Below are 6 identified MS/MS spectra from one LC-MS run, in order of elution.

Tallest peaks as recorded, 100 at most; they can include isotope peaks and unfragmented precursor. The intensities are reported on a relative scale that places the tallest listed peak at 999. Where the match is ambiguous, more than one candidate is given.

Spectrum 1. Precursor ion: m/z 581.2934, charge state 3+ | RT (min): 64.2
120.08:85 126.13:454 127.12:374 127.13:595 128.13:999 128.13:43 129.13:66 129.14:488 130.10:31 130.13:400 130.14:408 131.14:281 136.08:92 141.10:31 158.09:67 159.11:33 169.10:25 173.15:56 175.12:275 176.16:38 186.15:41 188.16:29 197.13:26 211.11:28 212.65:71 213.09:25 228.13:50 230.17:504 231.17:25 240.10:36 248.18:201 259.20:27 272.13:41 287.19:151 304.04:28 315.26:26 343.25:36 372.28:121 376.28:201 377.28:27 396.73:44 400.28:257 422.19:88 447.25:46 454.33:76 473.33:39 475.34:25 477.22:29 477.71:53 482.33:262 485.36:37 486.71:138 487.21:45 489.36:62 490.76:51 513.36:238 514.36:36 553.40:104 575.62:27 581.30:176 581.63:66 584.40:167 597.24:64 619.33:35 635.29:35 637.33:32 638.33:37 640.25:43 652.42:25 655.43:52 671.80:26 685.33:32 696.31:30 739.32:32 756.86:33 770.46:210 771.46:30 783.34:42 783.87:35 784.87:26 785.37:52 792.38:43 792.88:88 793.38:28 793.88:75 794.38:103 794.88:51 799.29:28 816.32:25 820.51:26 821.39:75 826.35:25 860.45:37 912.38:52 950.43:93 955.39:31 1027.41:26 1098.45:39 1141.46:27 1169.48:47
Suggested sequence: (tmt)-GILAADESVGTMGNR and a sodium ion in place of a proton (+21.982 Da), position not fixed by the fragments
Estimated confidence: probable
Alternatives: none in contention
Protein: Fructose-bisphosphate aldolase B (Aldob, Q91Y97)
Location: 29-43
What each peak is: tag reporter 126.13, tag reporter 127.12, tag reporter 127.13, tag reporter 128.13, tag reporter 128.13, tag reporter 129.13, tag reporter 129.14, tag reporter 130.13, tag reporter 130.14, tag reporter 131.14, y1-NH3 158.09, y1 175.12, intact tag 230.17, intact tag M+1 231.17, a1 259.20, y2-NH3 272.13, b1 287.19, a2 372.28, b2 400.28, y4 477.22, y9-H2O(2+) 477.71, a3 485.36, y9(2+) 486.71, y9(2+) M+1 487.21, b3 513.36, b3 M+1 514.36, precursor-NH3(3+) 575.62, precursor(3+) 581.30, precursor(3+) M+1 581.63, b4 584.40, y6 635.29, b5 655.43, y13(2+) 671.80, b6 770.46, b6 M+1 771.46, y8 821.39, y9-NH3 955.39, y11-NH3 1141.46

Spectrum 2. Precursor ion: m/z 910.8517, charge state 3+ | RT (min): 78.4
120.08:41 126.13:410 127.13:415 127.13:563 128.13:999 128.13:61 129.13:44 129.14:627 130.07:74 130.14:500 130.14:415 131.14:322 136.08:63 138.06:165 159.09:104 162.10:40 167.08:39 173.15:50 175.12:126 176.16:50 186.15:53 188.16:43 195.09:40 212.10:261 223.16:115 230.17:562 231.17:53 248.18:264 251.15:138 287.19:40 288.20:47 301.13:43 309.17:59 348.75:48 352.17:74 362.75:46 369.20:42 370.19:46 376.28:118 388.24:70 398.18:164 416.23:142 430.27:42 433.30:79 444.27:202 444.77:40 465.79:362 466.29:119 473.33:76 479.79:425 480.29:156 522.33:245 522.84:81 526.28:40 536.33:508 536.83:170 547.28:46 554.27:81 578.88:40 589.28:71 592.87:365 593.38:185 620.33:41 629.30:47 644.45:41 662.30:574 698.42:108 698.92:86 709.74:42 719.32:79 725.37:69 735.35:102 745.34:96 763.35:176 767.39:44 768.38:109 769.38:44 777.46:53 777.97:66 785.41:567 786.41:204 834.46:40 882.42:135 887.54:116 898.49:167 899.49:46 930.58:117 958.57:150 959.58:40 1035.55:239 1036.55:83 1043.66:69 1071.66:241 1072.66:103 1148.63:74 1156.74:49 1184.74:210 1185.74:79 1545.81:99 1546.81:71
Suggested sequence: (tmt)-GK(tmt)ENALLPNWLHLPVGYHGR as its M+1 isotope
Estimated confidence: secure
Alternatives: none in contention
Modifications: a TMT 6/10/11-plex tag on the N-terminus and a TMT 6/10/11-plex tag on K2
Calculated mass: 2728.5331 Da
Bond coverage: 14 of 19
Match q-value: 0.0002
Protein: Fumarylacetoacetase (Fah, P35505)
Location: 143-162
What each peak is: tag reporter 126.13, tag reporter 127.13, tag reporter 127.13, tag reporter 128.13, tag reporter 128.13, tag reporter 129.13, tag reporter 129.14, tag reporter 130.14, tag reporter 130.14, tag reporter 131.14, imm Y 136.08, imm W 159.09, y1 175.12, internal HG 195.09, internal PN 212.10, internal LH-CO 223.16, intact tag 230.17, intact tag M+1 231.17, internal LH 251.15, b1 287.19, internal NW 301.13, y3-NH3 352.17, y3 369.20, internal PNW 398.18, b4(2+) 444.27, b4(2+) M+1 444.77, b5(2+) 479.79, b5(2+) M+1 480.29, b6(2+) 536.33, b6(2+) M+1 536.83, internal PVGYH 554.27, y5 589.28, b7(2+) 592.87, b7(2+) M+1 593.38, b2 644.45, b9(2+) 698.42, b9(2+) M+1 698.92, y7-NH3 768.38, y7-NH3 M+1 769.38, y7 785.41, y7 M+1 786.41, b4 887.54, y8 898.49, y8 M+1 899.49, a5 930.58, b5 958.57, b5 M+1 959.58, y9 1035.55, y9 M+1 1036.55, a6 1043.66, b6 1071.66, b6 M+1 1072.66, y10 1148.63, a7 1156.74, b7 1184.74, b7 M+1 1185.74, y13 1545.81, y13 M+1 1546.81

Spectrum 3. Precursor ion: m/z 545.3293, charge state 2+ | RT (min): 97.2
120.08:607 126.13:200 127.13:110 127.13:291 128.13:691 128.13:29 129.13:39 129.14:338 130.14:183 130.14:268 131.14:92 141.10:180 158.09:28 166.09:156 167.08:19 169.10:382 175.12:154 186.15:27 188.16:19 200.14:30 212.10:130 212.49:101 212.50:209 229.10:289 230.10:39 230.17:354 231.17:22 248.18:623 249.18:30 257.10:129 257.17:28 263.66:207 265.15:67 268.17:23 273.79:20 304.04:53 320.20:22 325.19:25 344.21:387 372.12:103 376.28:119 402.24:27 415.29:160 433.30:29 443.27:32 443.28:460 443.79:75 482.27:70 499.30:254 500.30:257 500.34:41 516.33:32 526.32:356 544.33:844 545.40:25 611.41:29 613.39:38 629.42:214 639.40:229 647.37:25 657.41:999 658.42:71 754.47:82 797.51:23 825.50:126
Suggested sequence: (tmt)-NVTLPAVF
Estimated confidence: secure
Alternatives: none in contention
Modifications: a TMT 6/10/11-plex tag on the N-terminus
Calculated mass: 1088.6433 Da
Precursor error: +0.7 ppm
Bond coverage: 6 of 7
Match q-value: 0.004
Protein: Large ribosomal subunit protein uL4 (Rpl4, Q9D8E6)
Location: 21-28
What each peak is: imm F 120.08, tag reporter 126.13, tag reporter 127.13, tag reporter 127.13, tag reporter 128.13, tag reporter 128.13, tag reporter 129.13, tag reporter 129.14, tag reporter 130.14, tag reporter 130.14, tag reporter 131.14, internal PA-CO 141.10, y1 166.09, internal PA 169.10, intact tag 230.17, intact tag M+1 231.17, y2 265.15, internal PAV 268.17, b1 344.21, a2 415.29, b2 443.28, a3 516.33, b3-H2O 526.32, a4 629.42, b4-H2O 639.40, b4 657.41, b4 M+1 658.42, b5 754.47, a6 797.51, b6 825.50

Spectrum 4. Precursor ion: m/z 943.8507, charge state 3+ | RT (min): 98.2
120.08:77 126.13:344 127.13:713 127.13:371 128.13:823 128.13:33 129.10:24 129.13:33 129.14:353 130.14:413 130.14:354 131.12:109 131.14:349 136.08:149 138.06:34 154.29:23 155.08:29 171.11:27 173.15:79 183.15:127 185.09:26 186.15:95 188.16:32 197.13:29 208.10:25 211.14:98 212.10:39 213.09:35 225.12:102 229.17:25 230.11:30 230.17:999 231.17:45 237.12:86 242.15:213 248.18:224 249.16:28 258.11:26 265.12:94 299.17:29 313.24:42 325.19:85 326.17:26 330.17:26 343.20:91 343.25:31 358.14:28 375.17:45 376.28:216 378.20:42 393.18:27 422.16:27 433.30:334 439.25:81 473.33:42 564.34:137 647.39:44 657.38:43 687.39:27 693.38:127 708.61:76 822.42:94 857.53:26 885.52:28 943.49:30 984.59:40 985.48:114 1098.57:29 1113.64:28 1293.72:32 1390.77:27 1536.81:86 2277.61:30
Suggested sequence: IQTYLESTK(tmt)PIIDLYEEMGK(tmt)
Estimated confidence: secure
Alternatives: none in contention
Modifications: a TMT 6/10/11-plex tag on K9 and a TMT 6/10/11-plex tag on K20
Calculated mass: 2828.5287 Da
Precursor error: +0.5 ppm
Bond coverage: 11 of 19
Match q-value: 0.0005
Protein: UMP-CMP kinase (Cmpk1, Q9DBP5)
Location: 152-171
What each peak is: tag reporter 126.13, tag reporter 127.13, tag reporter 127.13, tag reporter 128.13, tag reporter 128.13, tag reporter 129.13, tag reporter 129.14, tag reporter 130.14, tag reporter 130.14, tag reporter 131.14, imm Y 136.08, b2-NH3 225.12, intact tag 230.17, intact tag M+1 231.17, b2 242.15, b3-H2O 325.19, b3-NH3 326.17, internal LES 330.17, b3 343.20, internal QTY-H2O 375.17, y1 376.28, internal TYL 378.20, internal QTY 393.18, internal YEE 422.16, y2 433.30, internal PIID 439.25, y3 564.34, y4 693.38, y5 822.42, y6 985.48, y7 1098.57, b9 1293.72, b10 1390.77, y11 1536.81

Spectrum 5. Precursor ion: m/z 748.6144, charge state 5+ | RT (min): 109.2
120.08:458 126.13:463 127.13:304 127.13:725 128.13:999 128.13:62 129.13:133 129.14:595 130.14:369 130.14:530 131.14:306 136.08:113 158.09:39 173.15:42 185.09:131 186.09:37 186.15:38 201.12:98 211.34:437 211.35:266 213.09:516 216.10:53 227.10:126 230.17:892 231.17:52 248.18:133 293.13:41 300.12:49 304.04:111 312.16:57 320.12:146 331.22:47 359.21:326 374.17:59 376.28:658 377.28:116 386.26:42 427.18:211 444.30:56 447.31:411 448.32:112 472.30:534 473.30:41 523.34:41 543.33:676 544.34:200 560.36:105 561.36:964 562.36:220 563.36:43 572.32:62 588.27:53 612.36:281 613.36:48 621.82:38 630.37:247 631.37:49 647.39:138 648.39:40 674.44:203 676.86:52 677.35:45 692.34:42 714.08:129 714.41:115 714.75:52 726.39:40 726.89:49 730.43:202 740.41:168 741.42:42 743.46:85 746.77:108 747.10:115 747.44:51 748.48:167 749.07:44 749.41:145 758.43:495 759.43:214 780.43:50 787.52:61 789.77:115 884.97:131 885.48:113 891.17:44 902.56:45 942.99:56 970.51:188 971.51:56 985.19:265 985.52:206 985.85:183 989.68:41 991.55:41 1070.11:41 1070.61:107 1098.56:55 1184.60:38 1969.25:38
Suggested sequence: (tmt)-ELASQPDVDGFLVGGASLK(tmt)PEFVDIINAK(tmt) and a sodium ion in place of a proton (+21.982 Da), position not fixed by the fragments
Estimated confidence: probable
Alternatives: none in contention
Protein: Triosephosphate isomerase (Tpi1, P17751)
Location: 220-248
What each peak is: imm F 120.08, tag reporter 126.13, tag reporter 127.13, tag reporter 127.13, tag reporter 128.13, tag reporter 128.13, tag reporter 129.13, tag reporter 129.14, tag reporter 130.14, tag reporter 130.14, tag reporter 131.14, internal NA-CO 158.09, internal PD-CO 185.09, internal NA 186.09, internal SL 201.12, internal PD 213.09, internal SQ 216.10, intact tag 230.17, intact tag M+1 231.17, internal PDV 312.16, internal DGF 320.12, a1 331.22, b1 359.21, y1 376.28, y1 M+1 377.28, internal PDVD 427.18, a2 444.30, y2 447.31, y2 M+1 448.32, b2 472.30, b2 M+1 473.30, b3 543.33, b3 M+1 544.34, y3 561.36, y3 M+1 562.36, y3 M+2 563.36, b4-H2O 612.36, b4-H2O M+1 613.36, b4 630.37, b4 M+1 631.37, y4 674.44, a5 730.43, b5-H2O 740.41, b5-H2O M+1 741.42, y17(3+) 746.77, y17(3+) M+1 747.10, y17(3+) M+2 747.44, b5 758.43, b5 M+1 759.43, y5 787.52, y6 902.56, b7 970.51, b7 M+1 971.51, y16(2+) 1070.11, b9 1184.60

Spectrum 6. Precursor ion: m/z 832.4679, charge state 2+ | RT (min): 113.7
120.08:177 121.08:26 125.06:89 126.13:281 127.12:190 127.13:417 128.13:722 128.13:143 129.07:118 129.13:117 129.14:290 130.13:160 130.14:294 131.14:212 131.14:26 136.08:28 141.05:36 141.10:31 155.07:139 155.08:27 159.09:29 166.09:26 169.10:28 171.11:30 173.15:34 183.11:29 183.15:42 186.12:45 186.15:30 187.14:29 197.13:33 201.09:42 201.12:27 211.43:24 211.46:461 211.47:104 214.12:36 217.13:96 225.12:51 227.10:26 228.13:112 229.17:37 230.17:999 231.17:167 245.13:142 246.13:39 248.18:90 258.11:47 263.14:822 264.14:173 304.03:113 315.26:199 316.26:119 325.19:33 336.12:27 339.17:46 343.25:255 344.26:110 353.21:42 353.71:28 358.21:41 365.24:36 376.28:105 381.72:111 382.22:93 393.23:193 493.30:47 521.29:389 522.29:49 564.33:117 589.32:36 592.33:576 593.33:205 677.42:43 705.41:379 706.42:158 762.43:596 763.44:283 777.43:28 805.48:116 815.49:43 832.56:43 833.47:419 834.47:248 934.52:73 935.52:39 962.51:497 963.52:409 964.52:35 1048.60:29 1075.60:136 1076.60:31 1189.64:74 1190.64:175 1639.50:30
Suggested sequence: (tmt)-YQALGAELNVLPF
Estimated confidence: secure
Alternatives: none in contention
Modifications: a TMT 6/10/11-plex tag on the N-terminus
Calculated mass: 1662.9184 Da
Precursor error: +1.7 ppm
Bond coverage: 10 of 12
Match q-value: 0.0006
Protein: Cytosolic 10-formyltetrahydrofolate dehydrogenase (Aldh1l1, Q8R0Y6)
Location: 73-85
What each peak is: imm F 120.08, imm F M+1 121.08, tag reporter 126.13, tag reporter 127.12, tag reporter 127.13, tag reporter 128.13, tag reporter 128.13, internal GA 129.07, tag reporter 129.13, tag reporter 129.14, tag reporter 130.13, tag reporter 130.14, tag reporter 131.14, tag reporter 131.14, imm Y 136.08, y1 166.09, internal LG 171.11, internal NV-CO 186.12, internal AE 201.09, internal NV 214.12, internal LN 228.13, intact tag 230.17, intact tag M+1 231.17, y2-H2O 245.13, y2-H2O M+1 246.13, internal GAE 258.11, y2 263.14, y2 M+1 264.14, y3-H2O 358.21, a1 365.24, b1 393.23, a2 493.30, b2 521.29, b2 M+1 522.29, a3 564.33, b3 592.33, b3 M+1 593.33, a4 677.42, b4 705.41, b4 M+1 706.42, b5 762.43, b5 M+1 763.44, a7 934.52, a7 M+1 935.52, b7 962.51, b7 M+1 963.52, b7 M+2 964.52, b8 1075.60, b8 M+1 1076.60, b9 1189.64

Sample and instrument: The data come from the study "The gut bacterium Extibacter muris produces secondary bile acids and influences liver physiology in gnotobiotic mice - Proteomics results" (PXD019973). Taxon: Mus musculus. Sample details: material: liver. Protease for the digest: trypsin. The spectra were recorded on Q Exactive HF.